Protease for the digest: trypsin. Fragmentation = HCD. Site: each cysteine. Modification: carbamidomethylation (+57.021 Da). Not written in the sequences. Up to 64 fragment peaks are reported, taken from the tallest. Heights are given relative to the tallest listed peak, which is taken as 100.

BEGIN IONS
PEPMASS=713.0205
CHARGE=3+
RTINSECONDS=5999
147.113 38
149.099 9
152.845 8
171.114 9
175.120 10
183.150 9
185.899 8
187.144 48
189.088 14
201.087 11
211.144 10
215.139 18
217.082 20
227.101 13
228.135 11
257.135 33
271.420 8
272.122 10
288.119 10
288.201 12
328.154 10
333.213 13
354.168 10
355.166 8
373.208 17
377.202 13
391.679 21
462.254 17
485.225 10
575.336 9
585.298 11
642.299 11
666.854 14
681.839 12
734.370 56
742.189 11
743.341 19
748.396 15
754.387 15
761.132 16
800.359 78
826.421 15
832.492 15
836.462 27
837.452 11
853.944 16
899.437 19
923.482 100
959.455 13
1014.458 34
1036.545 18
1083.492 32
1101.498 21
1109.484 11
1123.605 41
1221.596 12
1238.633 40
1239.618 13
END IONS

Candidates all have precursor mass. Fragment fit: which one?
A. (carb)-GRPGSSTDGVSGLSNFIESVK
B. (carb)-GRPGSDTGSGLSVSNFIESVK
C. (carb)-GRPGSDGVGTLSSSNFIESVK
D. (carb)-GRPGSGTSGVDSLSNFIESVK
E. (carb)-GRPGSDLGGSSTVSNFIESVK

D, which is (carb)-GRPGSGTSGVDSLSNFIESVK.

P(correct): 99%
Matched peaks: 147.11 [y1], 189.09 [internal-TS], 217.08 [internal-ES], 257.14 [b2], 272.12 [internal-GVD], 333.21 [y3], 391.68 [b9-H2O++], 462.25 [y4], 575.34 [y5], 642.30 [b14-H2O++], 743.34 [b8], 800.36 [b9], 836.46 [y7], 899.44 [b10], 923.48 [y8], 1014.46 [b11], 1083.49 [b12-H2O], 1101.50 [b12], 1123.61 [y10], 1221.60 [y11-NH3], 1238.63 [y11]